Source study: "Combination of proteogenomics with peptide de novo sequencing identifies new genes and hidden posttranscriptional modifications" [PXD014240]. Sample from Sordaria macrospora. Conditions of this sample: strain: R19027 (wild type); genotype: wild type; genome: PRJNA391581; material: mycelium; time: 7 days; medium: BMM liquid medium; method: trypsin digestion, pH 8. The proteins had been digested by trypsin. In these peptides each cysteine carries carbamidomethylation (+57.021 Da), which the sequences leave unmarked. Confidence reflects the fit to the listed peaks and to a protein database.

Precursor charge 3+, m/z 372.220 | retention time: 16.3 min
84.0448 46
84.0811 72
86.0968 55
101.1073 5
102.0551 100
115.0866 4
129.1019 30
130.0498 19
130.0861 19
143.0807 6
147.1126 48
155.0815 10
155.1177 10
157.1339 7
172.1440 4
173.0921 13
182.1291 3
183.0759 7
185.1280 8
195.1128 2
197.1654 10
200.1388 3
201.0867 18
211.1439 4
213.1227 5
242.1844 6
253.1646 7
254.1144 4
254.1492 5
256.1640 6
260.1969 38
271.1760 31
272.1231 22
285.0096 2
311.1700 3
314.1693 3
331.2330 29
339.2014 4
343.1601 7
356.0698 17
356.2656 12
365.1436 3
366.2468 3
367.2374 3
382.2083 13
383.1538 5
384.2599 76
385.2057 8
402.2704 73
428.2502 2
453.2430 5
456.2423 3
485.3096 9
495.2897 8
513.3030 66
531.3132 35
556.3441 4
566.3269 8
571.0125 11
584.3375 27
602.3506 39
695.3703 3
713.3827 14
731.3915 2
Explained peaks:
  147.1126 y1
  260.1969 y2
  331.2330 y3
  402.2704 y4
  531.3132 y5
  602.3506 y6
  731.3915 y7
  200.1388 b2
  271.1760 b3
  384.2599 b4
  513.3030 b5
  584.3375 b6
  713.3827 b7
  129.1019 y1-H2O
  130.0861 y1-NH3
  242.1844 y2-H2O
  182.1291 b2-H2O
  253.1646 b3-H2O
  254.1492 b3-NH3
  366.2468 b4-H2O
  367.2374 b4-NH3
  495.2897 b5-H2O
  566.3269 b6-H2O
  695.3703 b7-H2O
  101.1073 a1
  172.1440 a2
  356.2656 a4
  485.3096 a5
  556.3441 a6
  115.0866 internal AA-CO
  143.0807 internal AA
  157.1339 internal AL-CO
  173.0921 internal EA-CO
  183.0759 internal EA-H2O
  185.1280 internal AL
  201.0867 internal EA
  254.1144 internal AEA-H2O
  256.1640 internal AAL
  272.1231 internal AEA
  314.1693 internal ALE
  343.1601 internal AEAA
  385.2057 internal AALE
  84.0448 Imm-E-H2O
  84.0811 Imm-K-NH3
  86.0968 Imm-L/I
  102.0551 Imm-E
Putative peptide: KAALEAEAALK, probability 99%
Chemical formula: C49H87N13O16
Calculated monoisotopic mass: 1113.6394 Da
Explained intensity: 89%
From protein: Hyaluronan/mRNA-binding protein domain-containing protein (SMACR_05296, A0A8S8ZNC7)
Protein's organism: Sordaria macrospora